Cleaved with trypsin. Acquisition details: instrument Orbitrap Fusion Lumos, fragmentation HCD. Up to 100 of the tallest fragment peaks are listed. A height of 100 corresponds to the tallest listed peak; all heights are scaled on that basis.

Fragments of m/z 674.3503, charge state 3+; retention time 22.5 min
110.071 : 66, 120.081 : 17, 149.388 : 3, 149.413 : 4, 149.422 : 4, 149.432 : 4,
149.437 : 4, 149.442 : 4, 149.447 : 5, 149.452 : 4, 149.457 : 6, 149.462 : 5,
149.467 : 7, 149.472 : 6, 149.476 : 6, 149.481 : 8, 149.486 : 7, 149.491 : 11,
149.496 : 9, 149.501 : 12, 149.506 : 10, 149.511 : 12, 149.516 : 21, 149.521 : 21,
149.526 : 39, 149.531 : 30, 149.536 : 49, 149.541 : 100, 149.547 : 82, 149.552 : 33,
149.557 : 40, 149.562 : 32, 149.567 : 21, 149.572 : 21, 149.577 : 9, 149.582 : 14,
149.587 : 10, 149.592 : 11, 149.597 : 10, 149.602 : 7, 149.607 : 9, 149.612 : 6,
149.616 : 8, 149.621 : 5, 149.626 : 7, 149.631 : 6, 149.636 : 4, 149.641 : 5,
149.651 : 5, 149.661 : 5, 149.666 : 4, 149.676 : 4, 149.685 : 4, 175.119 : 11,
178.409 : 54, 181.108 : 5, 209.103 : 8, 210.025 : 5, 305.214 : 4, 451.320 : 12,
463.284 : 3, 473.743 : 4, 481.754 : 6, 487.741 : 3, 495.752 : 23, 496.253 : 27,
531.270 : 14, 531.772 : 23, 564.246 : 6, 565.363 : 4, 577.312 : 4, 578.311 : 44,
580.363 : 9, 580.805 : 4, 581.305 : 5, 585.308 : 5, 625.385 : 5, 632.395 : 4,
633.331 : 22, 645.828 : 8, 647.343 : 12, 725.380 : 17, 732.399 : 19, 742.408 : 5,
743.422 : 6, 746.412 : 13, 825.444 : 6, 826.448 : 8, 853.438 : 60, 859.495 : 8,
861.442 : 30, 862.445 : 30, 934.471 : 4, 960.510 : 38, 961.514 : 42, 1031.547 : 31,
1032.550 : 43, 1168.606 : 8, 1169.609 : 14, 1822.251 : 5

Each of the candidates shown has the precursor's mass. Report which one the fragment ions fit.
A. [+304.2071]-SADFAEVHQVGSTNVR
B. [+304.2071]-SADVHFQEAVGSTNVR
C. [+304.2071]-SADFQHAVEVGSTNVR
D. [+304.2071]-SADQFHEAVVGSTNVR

[+304.2071]-SADFQHAVEVGSTNVR, option C. Matched ions (b and y): 7 for A, 6 for B, 14 for C and 9 for D.

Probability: 99%
Ion assignments: 110.071 = Imm-H, 120.081 = Imm-F, 175.119 = y1, 305.214 = intact tag, 463.284 = b2, 495.752 = b6^2+, 496.253 = b6^2+ isotope, 531.270 = b7^2+, 578.311 = b3, 580.805 = b8^2+, 581.305 = b8^2+ isotope, 633.331 = y6, 725.380 = b4, 732.399 = y7, 825.444 = a5, 853.438 = b5, 861.442 = y8, 862.445 = y8 isotope, 960.510 = y9, 961.514 = y9 isotope, 1031.547 = y10, 1168.606 = y11